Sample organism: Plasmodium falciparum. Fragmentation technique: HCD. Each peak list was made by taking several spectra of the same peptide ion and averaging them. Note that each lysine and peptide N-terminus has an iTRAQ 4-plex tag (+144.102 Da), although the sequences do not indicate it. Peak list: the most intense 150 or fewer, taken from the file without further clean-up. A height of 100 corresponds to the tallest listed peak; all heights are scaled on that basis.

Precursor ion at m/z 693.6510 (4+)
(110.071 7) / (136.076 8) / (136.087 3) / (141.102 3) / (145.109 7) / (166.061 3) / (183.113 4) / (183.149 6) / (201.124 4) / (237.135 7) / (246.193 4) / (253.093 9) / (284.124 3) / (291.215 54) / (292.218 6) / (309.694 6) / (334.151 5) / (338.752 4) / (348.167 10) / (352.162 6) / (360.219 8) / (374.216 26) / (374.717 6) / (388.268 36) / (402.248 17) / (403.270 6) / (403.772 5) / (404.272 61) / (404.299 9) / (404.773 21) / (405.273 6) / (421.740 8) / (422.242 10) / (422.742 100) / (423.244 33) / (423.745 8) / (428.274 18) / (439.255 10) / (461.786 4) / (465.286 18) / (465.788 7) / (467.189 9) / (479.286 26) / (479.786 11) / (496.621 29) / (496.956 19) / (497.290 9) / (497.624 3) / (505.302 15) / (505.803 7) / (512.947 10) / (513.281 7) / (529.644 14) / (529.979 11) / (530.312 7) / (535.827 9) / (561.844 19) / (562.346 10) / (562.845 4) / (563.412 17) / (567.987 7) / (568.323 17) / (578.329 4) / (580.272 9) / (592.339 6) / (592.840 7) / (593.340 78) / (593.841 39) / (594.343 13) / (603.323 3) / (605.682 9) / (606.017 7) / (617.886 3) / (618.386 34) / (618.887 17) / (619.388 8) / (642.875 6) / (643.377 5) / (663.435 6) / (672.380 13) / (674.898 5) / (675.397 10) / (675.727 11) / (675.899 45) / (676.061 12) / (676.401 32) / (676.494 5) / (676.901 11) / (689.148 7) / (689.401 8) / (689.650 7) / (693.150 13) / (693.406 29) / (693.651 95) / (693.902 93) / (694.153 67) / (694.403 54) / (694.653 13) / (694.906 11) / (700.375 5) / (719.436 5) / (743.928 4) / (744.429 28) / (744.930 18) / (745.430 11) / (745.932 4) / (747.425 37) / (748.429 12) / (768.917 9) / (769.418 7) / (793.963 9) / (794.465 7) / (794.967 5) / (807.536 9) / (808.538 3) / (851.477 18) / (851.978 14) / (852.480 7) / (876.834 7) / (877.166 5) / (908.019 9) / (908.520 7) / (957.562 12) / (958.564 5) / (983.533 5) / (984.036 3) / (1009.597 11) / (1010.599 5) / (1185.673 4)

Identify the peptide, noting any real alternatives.
KGSGEPLIDVHDLISDMIKK (prob. 99%)

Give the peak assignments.
y1 (291.215); y2 (563.412); y3 (676.494); y3^2 (338.752); y4 (807.536); y4^2 (404.272); y5^2 (461.786); y6 (1009.597); y6^2 (505.302); y7^2 (561.844); y9^2 (675.899); y10^2 (744.429); y10^3 (496.621); y11^2 (793.963); y11^3 (529.644); y12^2 (851.477); y12^3 (567.987); y13^2 (908.019); y13^3 (605.682); b4 (618.386); b4^2 (309.694); b5 (747.425); b5^2 (374.216); b6^2 (422.742); b7 (957.562); b7^2 (479.286); b8^2 (535.827); b9 (1185.673); b9^2 (593.340); b10^2 (642.875); b12^2 (768.917); b12^3 (512.947); a5 (719.436); precursor-H2O^4 (689.148); precursor-NH3^4 (689.401); precursor^4 (693.651); internal IS-H2O (183.113); internal IS (201.124); internal VH (237.135); internal HD (253.093); internal GEP (284.124); internal DVH (352.162); internal PLID (439.255); internal DVHD (467.189); immonium H (110.071); intact tag (145.109); y1 iso1 (292.218); b5^2 iso1 (374.717); y4^2 iso1 (404.773); y4^2 iso2 (405.273); b6^2 iso1 (423.244); b6^2 iso2 (423.745); b7^2 iso1 (479.786); y10^3 iso1 (496.956); y10^3 iso2 (497.290); y10^3 iso3 (497.624); y6^2 iso1 (505.803); b12^3 iso1 (513.281); y11^3 iso1 (529.979); y11^3 iso2 (530.312); y7^2 iso1 (562.346); y7^2 iso2 (562.845); b9^2 iso1 (593.841); b9^2 iso2 (594.343); y13^3 iso1 (606.017); b4 iso1 (619.388); b10^2 iso1 (643.377); y9^2 iso1 (676.401); y9^2 iso2 (676.901); precursor-NH3^4 iso1 (689.650); precursor^4 iso1 (693.902); precursor^4 iso2 (694.153); precursor^4 iso3 (694.403); y10^2 iso1 (744.930); y10^2 iso2 (745.430); y10^2 iso3 (745.932); b5 iso1 (748.429); b12^2 iso1 (769.418); y11^2 iso1 (794.465); y11^2 iso2 (794.967); y4 iso1 (808.538); y12^2 iso1 (851.978); y12^2 iso2 (852.480); y13^2 iso1 (908.520); b7 iso1 (958.564); y6 iso1 (1010.599)

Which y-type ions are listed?
y1, y2, y3, y4, y5, y6, y7, y9, y10, y11, y12 and y13.

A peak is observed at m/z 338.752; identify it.
For m/z 338.752, the assignment is y3^2: the last 3 residues (IKK), charge 2+.

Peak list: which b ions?
b4, b5, b6, b7, b8, b9, b10 and b12.